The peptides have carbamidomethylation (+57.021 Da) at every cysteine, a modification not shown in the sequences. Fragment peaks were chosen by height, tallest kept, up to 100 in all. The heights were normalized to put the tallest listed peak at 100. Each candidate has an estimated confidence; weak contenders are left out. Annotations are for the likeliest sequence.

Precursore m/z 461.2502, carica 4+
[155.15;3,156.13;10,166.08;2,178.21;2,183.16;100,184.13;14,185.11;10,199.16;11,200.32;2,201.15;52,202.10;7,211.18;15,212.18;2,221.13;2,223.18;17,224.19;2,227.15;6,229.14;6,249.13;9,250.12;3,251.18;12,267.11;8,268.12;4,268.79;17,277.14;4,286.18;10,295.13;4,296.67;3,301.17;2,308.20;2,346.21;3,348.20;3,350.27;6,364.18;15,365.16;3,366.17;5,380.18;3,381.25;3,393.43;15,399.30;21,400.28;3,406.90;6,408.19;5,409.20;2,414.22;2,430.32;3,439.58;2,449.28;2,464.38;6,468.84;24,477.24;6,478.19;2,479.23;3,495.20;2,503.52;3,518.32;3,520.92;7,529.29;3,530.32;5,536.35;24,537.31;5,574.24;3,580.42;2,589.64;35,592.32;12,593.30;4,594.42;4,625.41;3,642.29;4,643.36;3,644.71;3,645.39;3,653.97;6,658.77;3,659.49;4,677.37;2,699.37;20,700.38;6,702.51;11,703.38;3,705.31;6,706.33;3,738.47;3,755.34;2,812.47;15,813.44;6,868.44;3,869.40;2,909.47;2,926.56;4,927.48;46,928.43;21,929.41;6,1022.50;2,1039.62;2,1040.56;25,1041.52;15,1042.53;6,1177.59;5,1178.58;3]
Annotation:
y1 185.11
a2 201.15
b2 229.14
y4++ or b5++ 268.79
y2 286.18
b3-H2O 308.20
y3-H2O 381.25
y9+++ or b7-NH3++ 393.43
y3 399.30
y3 iso1 400.28
y7++ 464.38
y11+++ 468.84
y8++ 520.92
y4 or b5 536.35
y9++ 589.64
y5 699.37
y5 iso1 700.38
y11++ 702.51
y6 812.47
y6 iso1 813.44
y7 927.48
y7 iso1 928.43
y8 1040.56
y8 iso1 1041.52
y9 1177.59
y9 iso1 1178.58
Proposed sequence: EVPIPEHIDIYHLTR[+10.0083] (prob. 0.99)
Modified residues: a heavy SILAC label on R15 | Formula: C78[13C]6H130N18[15N]4O24 | Calculated monoisotopic mass: 1840.9711 Da | Share of listed intensity explained: 49% | Cleavages seen: 10 of 14 | Protein: ATP-binding cassette sub-family F member 2 (ABCF2, Q9UG63) | Location: 135-149 | Organism: Homo sapiens | Observed mass: 1840.972 Da

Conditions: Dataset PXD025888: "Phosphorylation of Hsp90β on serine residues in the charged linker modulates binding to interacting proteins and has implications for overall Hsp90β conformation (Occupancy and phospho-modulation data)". The sample originates from Homo sapiens. Spectrometer: Orbitrap Fusion. Fragments were measured at unit resolution, so match them within 0.5 m/z.